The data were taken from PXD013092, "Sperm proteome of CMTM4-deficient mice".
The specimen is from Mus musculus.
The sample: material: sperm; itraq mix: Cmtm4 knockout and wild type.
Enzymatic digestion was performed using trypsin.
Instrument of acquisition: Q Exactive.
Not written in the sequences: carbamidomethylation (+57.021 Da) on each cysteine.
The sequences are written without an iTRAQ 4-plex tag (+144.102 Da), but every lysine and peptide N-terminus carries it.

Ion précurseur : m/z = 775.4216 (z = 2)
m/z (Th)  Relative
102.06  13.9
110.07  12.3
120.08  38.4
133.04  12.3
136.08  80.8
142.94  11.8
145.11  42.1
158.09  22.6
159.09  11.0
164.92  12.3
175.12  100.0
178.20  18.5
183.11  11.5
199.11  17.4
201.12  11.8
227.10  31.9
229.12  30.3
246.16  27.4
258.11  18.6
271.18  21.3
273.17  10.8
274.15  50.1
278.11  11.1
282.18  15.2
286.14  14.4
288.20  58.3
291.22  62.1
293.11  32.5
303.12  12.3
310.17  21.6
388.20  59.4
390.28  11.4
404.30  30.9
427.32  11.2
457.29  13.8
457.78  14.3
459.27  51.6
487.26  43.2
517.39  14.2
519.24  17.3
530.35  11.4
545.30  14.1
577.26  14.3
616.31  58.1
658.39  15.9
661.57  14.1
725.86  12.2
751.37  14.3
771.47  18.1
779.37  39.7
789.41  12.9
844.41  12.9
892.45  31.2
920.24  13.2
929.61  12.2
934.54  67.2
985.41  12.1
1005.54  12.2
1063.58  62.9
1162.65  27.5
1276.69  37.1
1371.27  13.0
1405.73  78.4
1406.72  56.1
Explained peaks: immonium E = 102.06 | immonium Y = 136.08 | intact tag = 145.11 | y1-NH3 = 158.09 | y1 = 175.12 | internal-VE-CO = 201.12 | internal-VE = 229.12 | a1 = 246.16 | internal-QE = 258.11 | y2-NH3 = 271.18 | b1 = 274.15 | y2 = 288.20 | internal-EY = 293.11 | b2 = 388.20 | a3 = 459.27 | b3 = 487.26 | y4 = 545.30 | b4 = 616.31 | y5 = 658.39 | a5 = 751.37 | y6 = 771.47 | b5 = 779.37 | b6 = 892.45 | y7 = 934.54 | b7 = 1005.54 | y8 = 1063.58 | y9 = 1162.65 | y10 = 1276.69
Top candidate: ENVEYLIQELR
Confidence in the match: high
Modified residues: only the fixed ones
Calculated monoisotopic mass: 1548.8270 Da
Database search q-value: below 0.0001
Protein: Vacuolar protein sorting-associated protein 45 (Vps45, P97390)
Protein positions: 77-87
Precursor neutral mass: 1548.829 Da
Order taken from the database: Q8-E9